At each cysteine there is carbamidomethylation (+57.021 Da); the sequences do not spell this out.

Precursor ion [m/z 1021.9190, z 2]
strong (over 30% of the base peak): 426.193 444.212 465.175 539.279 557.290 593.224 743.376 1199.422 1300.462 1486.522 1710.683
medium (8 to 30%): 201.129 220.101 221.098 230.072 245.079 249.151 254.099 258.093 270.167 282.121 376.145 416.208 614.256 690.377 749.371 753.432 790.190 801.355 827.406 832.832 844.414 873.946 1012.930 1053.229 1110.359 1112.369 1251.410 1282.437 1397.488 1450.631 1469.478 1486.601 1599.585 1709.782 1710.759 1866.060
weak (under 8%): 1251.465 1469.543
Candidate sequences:
1. DNLTLWTSDM(+15.99)QEQMDEA 0.98
Molecular formula: C83H127N21O35S2 | Matched intensity: 62% | Residues whose order the peaks leave open: D1-N2, L3-T4, D9-E12, D15-A17
What each peak is:
* 230.072 = b2
* 245.079 = int(DE)
* 416.208 = a4
* 426.193 = b4-H2O
* 444.212 = b4
* 465.175 = y4
* 539.279 = b5-H2O
* 557.290 = b5
* 593.224 = y5
* 743.376 = b6
* 827.406 = b7-NH3
* 844.414 = b7
* 1012.930 = precursor-H2O²⁺
* 1112.369 = y9
* 1199.422 = y10
* 1282.437 = y11-H2O
* 1300.462 = y11
* 1450.631 = b12
* 1469.543 = y12-NH3
* 1486.522 = y12
* 1599.585 = y13
* 1709.782 = b14
* 1710.759 = b14 M+1

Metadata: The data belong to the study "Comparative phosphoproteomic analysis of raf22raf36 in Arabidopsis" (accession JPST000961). The sample under study is from Arabidopsis thaliana. The study examines how the Raf-like kinases Raf36 and Raf22, which act downstream of SnRK2 kinases, shape abscisic acid (ABA) signalling in Arabidopsis. Phosphoproteomes of wild-type and raf22raf36-1 double mutant plants were compared to find proteins phosphorylated downstream of these kinases. Digestion of the proteins employed trypsin. Source instrument: TripleTOF 5600.